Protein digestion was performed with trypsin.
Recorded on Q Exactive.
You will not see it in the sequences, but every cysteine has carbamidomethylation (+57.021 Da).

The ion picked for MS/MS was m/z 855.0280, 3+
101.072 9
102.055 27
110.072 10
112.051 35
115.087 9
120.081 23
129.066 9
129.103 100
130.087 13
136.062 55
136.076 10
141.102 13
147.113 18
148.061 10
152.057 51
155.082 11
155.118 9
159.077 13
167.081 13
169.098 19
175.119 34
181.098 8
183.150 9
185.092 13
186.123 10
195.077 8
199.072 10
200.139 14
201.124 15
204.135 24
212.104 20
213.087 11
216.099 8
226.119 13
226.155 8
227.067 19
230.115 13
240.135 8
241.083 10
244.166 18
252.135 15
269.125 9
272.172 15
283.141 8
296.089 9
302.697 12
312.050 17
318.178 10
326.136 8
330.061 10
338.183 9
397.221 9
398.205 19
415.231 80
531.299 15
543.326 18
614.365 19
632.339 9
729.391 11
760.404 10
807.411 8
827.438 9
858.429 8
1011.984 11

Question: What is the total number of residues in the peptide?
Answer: It contains 22 residues.

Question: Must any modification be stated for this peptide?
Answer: Yes, it carries oxidation on M3, phosphorylation on S10 and oxidation on M14.

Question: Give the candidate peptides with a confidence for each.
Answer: KLM(ox)AATQEES(ph)DEEM(ox)EDAKPNGK - 98%

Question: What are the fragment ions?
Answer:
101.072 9 immonium Q
102.055 27 immonium E
110.072 10 ?
112.051 35 ?
115.087 9 ?
120.081 23 ?
129.066 9 ?
129.103 100 y1-H2O+
130.087 13 y1-NH3+
136.062 55 ?
136.076 10 ?
141.102 13 ?
147.113 18 y1+
148.061 10 ?
152.057 51 ?
155.082 11 ?
155.118 9 ?
159.077 13 ?
167.081 13 ?
169.098 19 ?
175.119 34 ?
181.098 8 ?
183.150 9 ?
185.092 13 ?
186.123 10 y2-H2O+
195.077 8 ?
199.072 10 ?
200.139 14 ?
201.124 15 ?
204.135 24 y2+
212.104 20 ?
213.087 11 ?
216.099 8 ?
226.119 13 ?
226.155 8 ?
227.067 19 ?
230.115 13 ?
240.135 8 ?
241.083 10 ?
244.166 18 ?
252.135 15 ?
269.125 9 PNG internal
272.172 15 ?
283.141 8 ?
296.089 9 ?
302.697 12 ?
312.050 17 ?
318.178 10 y3+
326.136 8 ?
330.061 10 ?
338.183 9 ?
397.221 9 y4-H2O+
398.205 19 y4-NH3+
415.231 80 y4+
531.299 15 b5+
543.326 18 y5+
614.365 19 y6+
632.339 9 b6+
729.391 11 y7+
760.404 10 b7+
807.411 8 ?
827.438 9 ?
858.429 8 y8+
1011.984 11 ?

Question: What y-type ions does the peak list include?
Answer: y1, y2, y3, y4, y5, y6, y7 and y8.

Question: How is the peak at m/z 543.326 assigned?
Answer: Assignment for m/z 543.326: y5+, i.e. the last 5 residues (KPNGK), charge 1+.

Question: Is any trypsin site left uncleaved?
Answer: Total missed: 1 (after K1).

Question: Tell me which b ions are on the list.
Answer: b5, b6 and b7.